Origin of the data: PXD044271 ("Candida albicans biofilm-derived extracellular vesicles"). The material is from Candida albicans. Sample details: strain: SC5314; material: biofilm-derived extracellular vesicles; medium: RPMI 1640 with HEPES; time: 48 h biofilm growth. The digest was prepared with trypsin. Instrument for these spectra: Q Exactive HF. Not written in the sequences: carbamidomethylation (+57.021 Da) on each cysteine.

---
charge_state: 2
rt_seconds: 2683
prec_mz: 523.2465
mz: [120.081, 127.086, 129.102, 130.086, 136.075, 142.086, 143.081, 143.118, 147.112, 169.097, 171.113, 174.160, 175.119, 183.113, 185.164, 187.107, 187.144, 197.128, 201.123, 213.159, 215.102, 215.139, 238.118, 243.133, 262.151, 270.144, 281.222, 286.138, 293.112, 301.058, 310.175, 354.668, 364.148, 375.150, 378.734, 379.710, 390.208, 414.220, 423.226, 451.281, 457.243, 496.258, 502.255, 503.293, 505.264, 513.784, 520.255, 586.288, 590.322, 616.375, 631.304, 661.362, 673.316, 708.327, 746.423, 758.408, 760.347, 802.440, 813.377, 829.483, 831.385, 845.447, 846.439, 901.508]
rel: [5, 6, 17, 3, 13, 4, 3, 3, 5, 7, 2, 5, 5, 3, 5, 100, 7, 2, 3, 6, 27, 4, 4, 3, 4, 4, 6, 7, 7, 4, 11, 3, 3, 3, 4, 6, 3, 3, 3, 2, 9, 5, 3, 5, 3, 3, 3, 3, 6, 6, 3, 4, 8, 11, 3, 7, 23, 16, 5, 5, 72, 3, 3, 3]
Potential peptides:
- DVASSEFYK: confident, 99%
Calculated mass: 1044.4764 Da | Precursor mass error: +2.0 ppm | Explained intensity: 61% | Source protein: Enolase 1 (ENO1, P30575) | Taxon: Candida albicans | Neutral mass: 1044.478 Da
Annotated peaks: 187.11 (a2); 831.39 (y7); 215.10 (b2); 760.35 (y6); 129.10 (y1-18); 136.08 (imm Y); 310.18 (y2); 457.24 (y3); 673.32 (y5); 286.14 (b3); 813.38 (y7-18); 120.08 (imm F); 147.11 (y1); 143.12 (internal VA-28); 130.09 (y1-17); 375.15 (internal ASSE); 586.29 (y4); 364.15 (internal SEF); 171.11 (internal VA)